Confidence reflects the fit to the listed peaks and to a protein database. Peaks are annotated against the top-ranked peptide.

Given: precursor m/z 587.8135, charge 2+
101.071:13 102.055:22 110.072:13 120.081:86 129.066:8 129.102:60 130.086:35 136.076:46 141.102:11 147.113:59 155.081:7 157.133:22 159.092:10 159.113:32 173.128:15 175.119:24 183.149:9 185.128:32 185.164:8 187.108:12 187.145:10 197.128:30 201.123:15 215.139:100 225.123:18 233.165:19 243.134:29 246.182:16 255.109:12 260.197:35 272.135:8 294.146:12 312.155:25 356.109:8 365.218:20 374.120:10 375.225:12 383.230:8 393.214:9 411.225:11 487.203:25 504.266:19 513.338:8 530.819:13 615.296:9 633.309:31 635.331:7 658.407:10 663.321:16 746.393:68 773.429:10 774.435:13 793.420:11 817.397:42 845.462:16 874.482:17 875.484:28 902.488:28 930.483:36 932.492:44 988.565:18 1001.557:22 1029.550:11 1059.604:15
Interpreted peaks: a1 102.06, y1-H2O 129.10, y1-NH3 130.09, y1 147.11, a2 215.14, b2-H2O 225.12, b2 243.13, y2 260.20, b3-H2O 312.16, internal-EED-H2O 356.11, internal-EED 374.12, y3 375.23, b4-H2O 411.23, internal-LEED 487.20, y4 504.27, y5-H2O 615.30, y5 633.31, y6 746.39, y7 845.46, y8 932.49
Best hit: ELSVLEEDIK
Estimated confidence: very high
Alternatives: none close
Modifications: none
Theoretical neutral mass: 1173.6129 Da
Explained intensity: 44%
Backbone bonds with an ion: 8 of 9
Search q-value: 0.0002
Protein: E3 ubiquitin-protein ligase COP1 (COP1, Q8NHY2)
Protein positions: 285-294
Protein's organism: Homo sapiens
Stretches of unproven order: E1-L2

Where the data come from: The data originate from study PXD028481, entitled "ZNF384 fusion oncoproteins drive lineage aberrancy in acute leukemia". The sample is from Homo sapiens. Proteolysis: trypsin. Recorded with HCD fragmentation (instrument: Q Exactive).